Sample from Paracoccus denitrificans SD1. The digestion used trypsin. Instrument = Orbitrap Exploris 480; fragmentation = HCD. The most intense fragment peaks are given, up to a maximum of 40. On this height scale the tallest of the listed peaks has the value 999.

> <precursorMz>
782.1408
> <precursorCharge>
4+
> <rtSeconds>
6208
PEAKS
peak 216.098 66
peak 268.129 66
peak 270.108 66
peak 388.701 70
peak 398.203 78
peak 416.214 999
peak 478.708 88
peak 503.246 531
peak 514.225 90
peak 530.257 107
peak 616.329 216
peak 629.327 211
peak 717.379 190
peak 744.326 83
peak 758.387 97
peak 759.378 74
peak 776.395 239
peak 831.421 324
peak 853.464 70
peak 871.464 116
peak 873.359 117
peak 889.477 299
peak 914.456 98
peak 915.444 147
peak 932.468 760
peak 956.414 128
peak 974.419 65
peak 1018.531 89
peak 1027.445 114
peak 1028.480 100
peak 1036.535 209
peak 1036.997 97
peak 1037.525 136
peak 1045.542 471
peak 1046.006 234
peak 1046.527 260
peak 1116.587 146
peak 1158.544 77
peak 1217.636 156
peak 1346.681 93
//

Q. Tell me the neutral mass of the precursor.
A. Take the m/z, subtract 1.00728, multiply what remains by 4, and you get 3124.534 Da.

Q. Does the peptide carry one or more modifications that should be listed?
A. No, there is none to report.

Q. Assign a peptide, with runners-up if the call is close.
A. TTQAQVFLFPSTGTGGWETAITNTLSPGDK, 99%

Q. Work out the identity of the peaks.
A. int. TN at 216.098, int. PGD at 270.108, y4-H2O at 398.203, y4 at 416.214, y5 at 503.246, b5 at 530.257, y6 at 616.329, b6 at 629.327, y7 at 717.379, b7-H2O at 758.387, b7 at 776.395, y8 at 831.421, b8-H2O at 871.464, b8 at 889.477, y9-H2O at 914.456, y9-NH3 at 915.444, y9 at 932.468, b9-H2O at 1018.531, b9 at 1036.535, y21-NH3²⁺ at 1036.997, y10 at 1045.542, y11 at 1116.587, y12 at 1217.636, y13 at 1346.681

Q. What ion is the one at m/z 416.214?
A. At m/z 416.214 the ion is y4, which denotes the last 4 residues (PGDK), charge 1+.